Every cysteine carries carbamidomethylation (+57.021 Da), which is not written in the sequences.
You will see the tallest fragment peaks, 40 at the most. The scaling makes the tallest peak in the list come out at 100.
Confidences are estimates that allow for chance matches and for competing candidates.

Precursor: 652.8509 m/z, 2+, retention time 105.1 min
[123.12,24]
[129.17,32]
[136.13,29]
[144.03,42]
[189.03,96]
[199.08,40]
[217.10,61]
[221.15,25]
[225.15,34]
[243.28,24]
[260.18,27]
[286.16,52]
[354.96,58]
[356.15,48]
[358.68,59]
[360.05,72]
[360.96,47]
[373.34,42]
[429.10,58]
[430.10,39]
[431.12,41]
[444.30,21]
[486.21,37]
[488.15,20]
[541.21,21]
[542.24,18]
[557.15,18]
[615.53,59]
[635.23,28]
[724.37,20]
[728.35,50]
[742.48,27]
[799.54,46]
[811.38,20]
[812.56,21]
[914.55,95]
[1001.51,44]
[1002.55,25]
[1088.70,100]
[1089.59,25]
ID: DTSSDALELLIK - near certain
Calculated mass: 1303.6871 Da
Matched intensity: 53%
Cleavages seen: 9 of 11
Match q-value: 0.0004
Organism: Danio rerio
Order not shown by the fragments: D1-T2, I11-K12
What each peak is:
260.18,y2
373.34,y3
486.21,y4
615.53,y5
728.35,y6
799.54,y7
914.55,y8
1001.51,y9
1088.70,y10
217.10,b2
129.17,y1-H2O
243.28,y2-NH3
199.08,b2-H2O
286.16,b3-H2O
488.15,b5-H2O
189.03,a2
1002.55,y9 isotope
1089.59,y10 isotope

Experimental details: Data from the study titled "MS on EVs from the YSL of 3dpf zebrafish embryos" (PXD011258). Organism(s): Danio rerio. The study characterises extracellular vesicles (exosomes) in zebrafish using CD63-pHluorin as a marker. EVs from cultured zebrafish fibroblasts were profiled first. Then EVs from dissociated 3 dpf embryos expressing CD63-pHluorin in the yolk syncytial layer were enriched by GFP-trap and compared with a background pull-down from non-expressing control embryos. The sample: material: extracellular vesicles. The peptides result from digestion with trypsin. Acquisition details: instrument LTQ Orbitrap, fragmentation HCD. MS2 resolution: low (0.5 m/z tolerance).